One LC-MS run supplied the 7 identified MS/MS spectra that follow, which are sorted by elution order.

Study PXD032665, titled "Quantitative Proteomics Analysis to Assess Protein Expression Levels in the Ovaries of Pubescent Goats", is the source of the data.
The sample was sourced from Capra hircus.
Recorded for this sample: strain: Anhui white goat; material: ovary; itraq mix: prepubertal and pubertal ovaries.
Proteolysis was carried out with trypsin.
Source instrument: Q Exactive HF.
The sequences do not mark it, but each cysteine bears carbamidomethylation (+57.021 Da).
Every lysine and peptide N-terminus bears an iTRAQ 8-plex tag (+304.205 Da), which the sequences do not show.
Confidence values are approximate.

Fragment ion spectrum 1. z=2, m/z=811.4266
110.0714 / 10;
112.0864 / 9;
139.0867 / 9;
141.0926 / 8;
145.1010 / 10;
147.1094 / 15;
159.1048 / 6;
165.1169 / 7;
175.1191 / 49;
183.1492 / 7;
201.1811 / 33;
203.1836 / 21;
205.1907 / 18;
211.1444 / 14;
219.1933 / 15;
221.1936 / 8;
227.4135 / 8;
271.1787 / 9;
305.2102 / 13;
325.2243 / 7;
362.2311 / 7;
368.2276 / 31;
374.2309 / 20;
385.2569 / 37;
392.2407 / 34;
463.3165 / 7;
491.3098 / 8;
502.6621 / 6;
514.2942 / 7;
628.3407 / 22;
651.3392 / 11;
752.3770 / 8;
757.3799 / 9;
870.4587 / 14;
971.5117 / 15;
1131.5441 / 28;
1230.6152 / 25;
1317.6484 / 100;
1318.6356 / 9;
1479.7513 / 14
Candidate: SVCTLENEPLR 99%
Modifications: only the fixed ones
Monoisotopic mass: 1620.8448 Da
Intensity explained: 66%
From protein: C-type lectin domain family 14 member A (CLEC14A, A0A452DXP6)
Residues: 101-111
Residues whose order the peaks leave open: P9-L10
Fragment ions:
m/z 175.12: y1+
m/z 385.26: y3+
m/z 514.29: y4+
m/z 628.34: y5+
m/z 757.38: y6+
m/z 870.46: y7+
m/z 971.51: y8+
m/z 1131.54: y9+
m/z 1230.62: y10+
m/z 392.24: b1+
m/z 491.31: b2+
m/z 651.34: b3+
m/z 752.38: b4+
m/z 271.18: y2-NH3+
m/z 368.23: y3-NH3+
m/z 1317.65: b9-NH3+
m/z 463.32: a2+
m/z 183.15: PL-CO internal
m/z 211.14: PL internal
m/z 112.09: immonium R-NH3
m/z 305.21: cleaved tag

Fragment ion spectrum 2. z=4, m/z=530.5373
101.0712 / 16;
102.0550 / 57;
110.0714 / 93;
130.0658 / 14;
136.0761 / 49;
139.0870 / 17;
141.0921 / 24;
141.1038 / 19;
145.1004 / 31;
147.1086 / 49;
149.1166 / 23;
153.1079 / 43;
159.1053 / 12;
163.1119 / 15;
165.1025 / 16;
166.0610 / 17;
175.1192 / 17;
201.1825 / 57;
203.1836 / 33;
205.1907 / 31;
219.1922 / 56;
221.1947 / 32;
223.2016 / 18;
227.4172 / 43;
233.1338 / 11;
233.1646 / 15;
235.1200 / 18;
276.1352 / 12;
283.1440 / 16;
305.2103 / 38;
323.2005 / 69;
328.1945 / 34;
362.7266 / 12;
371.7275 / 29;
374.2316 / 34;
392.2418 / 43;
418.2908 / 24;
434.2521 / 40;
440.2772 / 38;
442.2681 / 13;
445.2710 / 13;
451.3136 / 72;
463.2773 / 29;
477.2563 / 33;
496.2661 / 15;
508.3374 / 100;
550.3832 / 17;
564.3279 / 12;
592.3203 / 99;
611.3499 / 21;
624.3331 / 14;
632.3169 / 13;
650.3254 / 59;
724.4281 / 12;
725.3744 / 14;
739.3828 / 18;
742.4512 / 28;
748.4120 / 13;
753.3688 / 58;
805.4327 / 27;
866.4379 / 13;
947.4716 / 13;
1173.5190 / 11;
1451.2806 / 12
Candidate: SAEFQLFYSPHGK 99%
Modifications: only the fixed ones
Monoisotopic mass: 2118.1359 Da
Intensity explained: 39%
Residues whose order the peaks leave open: Q5-S9
Fragment ions:
m/z 451.31: y1+
m/z 508.34: y2+
m/z 323.20: y3++
m/z 742.45: y4+
m/z 371.73: y4++
m/z 392.24: b1+
m/z 463.28: b2+
m/z 592.32: b3+
m/z 739.38: b4+
m/z 445.27: b2-H2O+
m/z 564.33: a3+
m/z 101.07: immonium Q
m/z 102.06: immonium E
m/z 110.07: immonium H
m/z 136.08: immonium Y
m/z 305.21: cleaved tag

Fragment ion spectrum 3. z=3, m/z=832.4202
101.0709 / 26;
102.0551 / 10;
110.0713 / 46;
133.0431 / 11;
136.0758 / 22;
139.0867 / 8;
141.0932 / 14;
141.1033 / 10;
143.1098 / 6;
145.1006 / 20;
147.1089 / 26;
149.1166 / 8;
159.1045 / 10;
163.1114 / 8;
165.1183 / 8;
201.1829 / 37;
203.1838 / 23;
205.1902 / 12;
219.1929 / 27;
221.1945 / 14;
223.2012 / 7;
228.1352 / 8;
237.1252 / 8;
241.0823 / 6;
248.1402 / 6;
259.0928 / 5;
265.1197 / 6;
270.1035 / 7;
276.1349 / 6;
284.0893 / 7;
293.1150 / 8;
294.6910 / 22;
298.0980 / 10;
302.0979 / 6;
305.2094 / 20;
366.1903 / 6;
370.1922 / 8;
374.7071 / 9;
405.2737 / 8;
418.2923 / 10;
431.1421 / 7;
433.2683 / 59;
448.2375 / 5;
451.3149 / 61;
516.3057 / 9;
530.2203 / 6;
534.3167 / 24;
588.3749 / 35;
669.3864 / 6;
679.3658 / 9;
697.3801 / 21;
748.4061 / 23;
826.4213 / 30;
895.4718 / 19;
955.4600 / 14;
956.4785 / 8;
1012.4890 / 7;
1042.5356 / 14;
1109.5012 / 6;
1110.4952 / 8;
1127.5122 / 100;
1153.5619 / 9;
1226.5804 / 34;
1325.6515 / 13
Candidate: QTYEEGDVVQFFCHK 99%
Modifications: only the fixed ones
Monoisotopic mass: 2494.2412 Da
Intensity explained: 71%
Residues whose order the peaks leave open: none
Fragment ions:
m/z 451.31: y1+
m/z 588.37: y2+
m/z 294.69: y2++
m/z 748.41: y3+
m/z 374.71: y3++
m/z 895.47: y4+
m/z 448.24: y4++
m/z 1042.54: y5+
m/z 433.27: b1+
m/z 534.32: b2+
m/z 697.38: b3+
m/z 826.42: b4+
m/z 955.46: b5+
m/z 1012.49: b6+
m/z 1127.51: b7+
m/z 1226.58: b8+
m/z 1325.65: b9+
m/z 366.19: y3-NH3++
m/z 1153.56: y6-NH3+
m/z 516.31: b2-H2O+
m/z 679.37: b3-H2O+
m/z 1109.50: b7-H2O+
m/z 1110.50: b7-NH3+
m/z 405.27: a1+
m/z 669.39: a3+
m/z 228.14: VQ internal
m/z 241.08: EE-H2O internal
m/z 248.14: QF-CO internal
m/z 259.09: EE internal
m/z 265.12: TY internal
m/z 276.13: QF internal
m/z 298.10: CH internal
m/z 302.10: EGD internal
m/z 431.14: EEGD internal
m/z 101.07: immonium Q
m/z 102.06: immonium E
m/z 110.07: immonium H
m/z 133.04: immonium C(cam)
m/z 136.08: immonium Y
m/z 305.21: cleaved tag

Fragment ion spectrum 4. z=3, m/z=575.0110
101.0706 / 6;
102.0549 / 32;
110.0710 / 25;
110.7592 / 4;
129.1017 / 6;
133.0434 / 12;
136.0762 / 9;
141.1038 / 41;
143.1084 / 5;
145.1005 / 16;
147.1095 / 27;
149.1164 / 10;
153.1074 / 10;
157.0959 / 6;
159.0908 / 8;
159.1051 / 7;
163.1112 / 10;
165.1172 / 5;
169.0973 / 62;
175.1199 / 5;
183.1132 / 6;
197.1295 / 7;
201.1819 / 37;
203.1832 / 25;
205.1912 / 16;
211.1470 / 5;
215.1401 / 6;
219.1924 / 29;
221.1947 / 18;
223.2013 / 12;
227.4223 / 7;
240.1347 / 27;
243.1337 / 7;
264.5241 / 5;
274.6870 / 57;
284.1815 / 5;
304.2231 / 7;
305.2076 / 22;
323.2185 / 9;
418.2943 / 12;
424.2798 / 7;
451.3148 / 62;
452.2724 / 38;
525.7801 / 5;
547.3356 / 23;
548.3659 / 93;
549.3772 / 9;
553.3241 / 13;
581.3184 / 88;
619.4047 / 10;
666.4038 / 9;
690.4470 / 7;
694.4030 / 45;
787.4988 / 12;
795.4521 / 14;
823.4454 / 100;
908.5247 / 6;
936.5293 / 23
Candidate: FEIELPAAPK 99%
Modifications: only the fixed ones
Monoisotopic mass: 1722.0177 Da
Intensity explained: 56%
Residues whose order the peaks leave open: F1-E2
Fragment ions:
m/z 451.31: y1+
m/z 548.37: y2+
m/z 274.69: y2++
m/z 619.40: y3+
m/z 690.45: y4+
m/z 787.50: y5+
m/z 581.32: b2+
m/z 694.40: b3+
m/z 823.45: b4+
m/z 936.53: b5+
m/z 424.28: a1+
m/z 553.32: a2+
m/z 666.40: a3+
m/z 795.45: a4+
m/z 169.10: PA internal
m/z 240.13: PAA internal
m/z 243.13: EI internal
m/z 102.05: immonium E

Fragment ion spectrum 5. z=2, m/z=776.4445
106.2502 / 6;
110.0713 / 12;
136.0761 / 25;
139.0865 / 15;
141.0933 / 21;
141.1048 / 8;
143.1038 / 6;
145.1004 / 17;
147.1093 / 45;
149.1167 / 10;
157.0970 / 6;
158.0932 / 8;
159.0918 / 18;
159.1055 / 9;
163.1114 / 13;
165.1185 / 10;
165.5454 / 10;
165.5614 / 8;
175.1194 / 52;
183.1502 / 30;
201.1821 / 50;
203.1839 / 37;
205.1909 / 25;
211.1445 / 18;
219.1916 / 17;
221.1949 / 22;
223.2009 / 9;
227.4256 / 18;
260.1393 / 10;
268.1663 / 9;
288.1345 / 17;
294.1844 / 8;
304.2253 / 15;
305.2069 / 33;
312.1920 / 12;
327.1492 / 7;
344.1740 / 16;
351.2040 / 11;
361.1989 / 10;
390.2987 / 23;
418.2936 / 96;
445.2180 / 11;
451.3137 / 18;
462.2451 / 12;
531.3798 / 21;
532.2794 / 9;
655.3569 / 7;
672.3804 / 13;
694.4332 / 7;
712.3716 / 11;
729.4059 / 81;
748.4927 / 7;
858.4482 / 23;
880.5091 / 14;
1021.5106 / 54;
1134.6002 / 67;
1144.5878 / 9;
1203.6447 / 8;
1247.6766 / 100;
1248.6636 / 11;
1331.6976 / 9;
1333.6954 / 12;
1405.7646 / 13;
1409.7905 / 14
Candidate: LIYEGPLTWR 99%
Modifications: only the fixed ones
Monoisotopic mass: 1550.8764 Da
Intensity explained: 50%
Residues whose order the peaks leave open: P6-L7
Fragment ions:
m/z 175.12: y1+
m/z 361.20: y2+
m/z 462.25: y3+
m/z 672.38: y5+
m/z 729.41: y6+
m/z 858.45: y7+
m/z 1021.51: y8+
m/z 1134.60: y9+
m/z 418.29: b1+
m/z 531.38: b2+
m/z 880.51: b5+
m/z 158.09: y1-NH3+
m/z 344.17: y2-NH3+
m/z 445.22: y3-NH3+
m/z 655.36: y5-NH3+
m/z 712.37: y6-NH3+
m/z 390.30: a1+
m/z 183.15: PL-CO internal
m/z 211.14: PL internal
m/z 260.14: TW-CO internal
m/z 268.17: GPL internal
m/z 288.13: TW internal
m/z 312.19: PLT internal
m/z 136.08: immonium Y
m/z 159.09: immonium W

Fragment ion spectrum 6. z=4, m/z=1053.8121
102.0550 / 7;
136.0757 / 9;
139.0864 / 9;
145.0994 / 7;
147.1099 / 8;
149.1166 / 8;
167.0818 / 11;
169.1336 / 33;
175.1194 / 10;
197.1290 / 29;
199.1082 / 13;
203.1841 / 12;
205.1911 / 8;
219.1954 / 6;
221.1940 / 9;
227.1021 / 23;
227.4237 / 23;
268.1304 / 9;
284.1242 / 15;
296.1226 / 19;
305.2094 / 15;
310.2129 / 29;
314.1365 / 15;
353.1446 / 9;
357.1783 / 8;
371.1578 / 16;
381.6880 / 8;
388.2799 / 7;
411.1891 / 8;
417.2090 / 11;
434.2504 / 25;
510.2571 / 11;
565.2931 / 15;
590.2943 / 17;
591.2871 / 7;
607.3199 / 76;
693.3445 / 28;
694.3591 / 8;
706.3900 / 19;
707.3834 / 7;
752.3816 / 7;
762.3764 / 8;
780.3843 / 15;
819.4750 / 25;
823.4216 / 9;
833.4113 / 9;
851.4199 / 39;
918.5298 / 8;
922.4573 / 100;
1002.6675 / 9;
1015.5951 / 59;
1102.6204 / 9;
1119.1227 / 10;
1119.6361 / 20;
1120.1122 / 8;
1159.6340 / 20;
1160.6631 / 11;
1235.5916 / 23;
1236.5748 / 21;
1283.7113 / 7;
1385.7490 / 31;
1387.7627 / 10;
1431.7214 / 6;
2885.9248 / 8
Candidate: EMQSAAPSEPVLFLKPSTAYAPEGSPVLVPAYTR 99%
Modifications: only the fixed ones
Monoisotopic mass: 4211.2438 Da
Intensity explained: 73%
From protein: Oxaloacetate tautomerase FAHD1, mitochondrial (FAHD1, A0A452DVL0)
Residues: 33-66
Residues whose order the peaks leave open: P7-E9, P10-V11, L12-K15, P16-A21, P22-E23, A31-T33
Fragment ions:
m/z 175.12: y1+
m/z 510.26: y4+
m/z 607.32: y5+
m/z 706.39: y6+
m/z 819.48: y7+
m/z 918.53: y8+
m/z 1015.60: y9+
m/z 1102.62: y10+
m/z 1159.63: y11+
m/z 1385.75: y13+
m/z 434.25: b1+
m/z 565.29: b2+
m/z 693.34: b3+
m/z 780.38: b4+
m/z 851.42: b5+
m/z 922.46: b6+
m/z 1235.59: b9+
m/z 1431.72: b11+
m/z 1119.12: b15++
m/z 590.29: y5-NH3+
m/z 762.38: b4-H2O+
m/z 833.41: b5-H2O+
m/z 823.42: a5+
m/z 169.13: PV-CO internal
m/z 197.13: PV internal
m/z 199.11: EP-CO internal
m/z 227.10: EP internal
m/z 284.12: PEG internal
m/z 310.21: PVL internal
m/z 357.18: PSTA internal
m/z 371.16: PEGS internal
m/z 411.19: PSEP internal
m/z 1002.67: PVLFLK internal
m/z 102.06: immonium E
m/z 136.08: immonium Y
m/z 305.21: cleaved tag

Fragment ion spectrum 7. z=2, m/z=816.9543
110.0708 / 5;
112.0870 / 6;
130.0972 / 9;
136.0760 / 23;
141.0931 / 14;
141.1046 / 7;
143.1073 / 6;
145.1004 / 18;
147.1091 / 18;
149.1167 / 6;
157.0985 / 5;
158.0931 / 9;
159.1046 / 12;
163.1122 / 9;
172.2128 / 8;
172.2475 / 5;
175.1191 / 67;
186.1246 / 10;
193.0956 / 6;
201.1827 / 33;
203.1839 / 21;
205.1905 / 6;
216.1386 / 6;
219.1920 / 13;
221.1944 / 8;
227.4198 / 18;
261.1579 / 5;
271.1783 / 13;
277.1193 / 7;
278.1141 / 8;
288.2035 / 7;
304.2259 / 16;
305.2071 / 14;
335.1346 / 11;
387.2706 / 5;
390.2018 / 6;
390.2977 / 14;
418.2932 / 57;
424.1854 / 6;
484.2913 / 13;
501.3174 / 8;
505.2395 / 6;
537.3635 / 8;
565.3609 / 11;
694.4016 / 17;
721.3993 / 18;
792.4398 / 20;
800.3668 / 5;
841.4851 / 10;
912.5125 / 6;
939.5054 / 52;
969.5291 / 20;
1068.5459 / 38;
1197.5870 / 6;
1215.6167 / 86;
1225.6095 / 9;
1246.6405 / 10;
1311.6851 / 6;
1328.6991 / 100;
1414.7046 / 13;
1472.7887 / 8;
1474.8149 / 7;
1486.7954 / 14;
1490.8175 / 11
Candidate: LFEFAGYNVLR 99%
Modifications: only the fixed ones
Monoisotopic mass: 1631.8978 Da
Intensity explained: 64%
Residues whose order the peaks leave open: none
Fragment ions:
m/z 175.12: y1+
m/z 288.20: y2+
m/z 387.27: y3+
m/z 501.32: y4+
m/z 721.40: y6+
m/z 792.44: y7+
m/z 939.51: y8+
m/z 1068.55: y9+
m/z 1215.62: y10+
m/z 418.29: b1+
m/z 565.36: b2+
m/z 694.40: b3+
m/z 841.49: b4+
m/z 912.51: b5+
m/z 969.53: b6+
m/z 1246.64: b8+
m/z 158.09: y1-NH3+
m/z 271.18: y2-NH3+
m/z 484.29: y4-NH3+
m/z 1328.70: b9-NH3+
m/z 390.30: a1+
m/z 537.36: a2+
m/z 277.12: FE internal
m/z 278.11: YN internal
m/z 335.13: GYN internal
m/z 424.19: FEF internal
m/z 112.09: immonium R-NH3
m/z 136.08: immonium Y